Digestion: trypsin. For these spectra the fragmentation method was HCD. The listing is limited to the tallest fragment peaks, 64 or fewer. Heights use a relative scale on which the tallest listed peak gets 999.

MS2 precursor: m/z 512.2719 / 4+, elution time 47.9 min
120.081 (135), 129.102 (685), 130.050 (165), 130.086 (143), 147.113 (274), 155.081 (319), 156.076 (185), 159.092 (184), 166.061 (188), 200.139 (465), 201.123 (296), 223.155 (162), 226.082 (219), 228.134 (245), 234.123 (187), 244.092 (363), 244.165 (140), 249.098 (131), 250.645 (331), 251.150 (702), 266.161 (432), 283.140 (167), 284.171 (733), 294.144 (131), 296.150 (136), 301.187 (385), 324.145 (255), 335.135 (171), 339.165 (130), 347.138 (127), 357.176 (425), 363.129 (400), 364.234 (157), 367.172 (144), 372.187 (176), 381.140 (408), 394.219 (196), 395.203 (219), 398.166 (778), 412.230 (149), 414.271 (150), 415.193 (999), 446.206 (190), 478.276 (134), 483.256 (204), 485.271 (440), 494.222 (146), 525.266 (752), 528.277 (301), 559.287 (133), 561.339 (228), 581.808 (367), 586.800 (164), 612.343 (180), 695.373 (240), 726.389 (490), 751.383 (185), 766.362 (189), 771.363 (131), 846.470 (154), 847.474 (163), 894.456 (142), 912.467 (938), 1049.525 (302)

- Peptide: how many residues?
  Length: 16 residues.

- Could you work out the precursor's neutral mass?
  From (m/z − 1.00728) × 4 we get 2045.058 Da.

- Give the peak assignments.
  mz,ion
147.113,y1
284.171,y2
412.230,y3
612.343,y5
726.389,y6
912.467,y7
1049.525,y8
525.266,y8^2
581.808,y9^2
695.373,y11^2
415.193,b3
528.277,b4
771.363,b6
129.102,y1-H2O
130.086,y1-NH3
266.161,y2-H2O
394.219,y3-H2O
395.203,y3-NH3
894.456,y7-H2O
751.383,y12-NH3^2
283.140,b2-NH3
398.166,b3-NH3
559.287,b9-NH3^2
200.139,internal-NI-CO
201.123,internal-VT
223.155,internal-LH-CO
228.134,internal-NI
244.092,internal-QD
251.150,internal-LH
296.150,internal-HW-CO
324.145,internal-HW
357.176,internal-QDI
364.234,internal-ILH
367.172,internal-TQH
478.276,internal-NILH
159.092,Imm-W

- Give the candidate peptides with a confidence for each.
    (carb)-KQDIENILHWNVTQHK [0.99]

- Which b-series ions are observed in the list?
  b3, b4 and b6.

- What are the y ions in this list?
  y1, y2, y3, y5, y6, y7, y8, y9 and y11.

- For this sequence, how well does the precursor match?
  The error is +6.9 ppm, given a calculated m/z of 512.2683.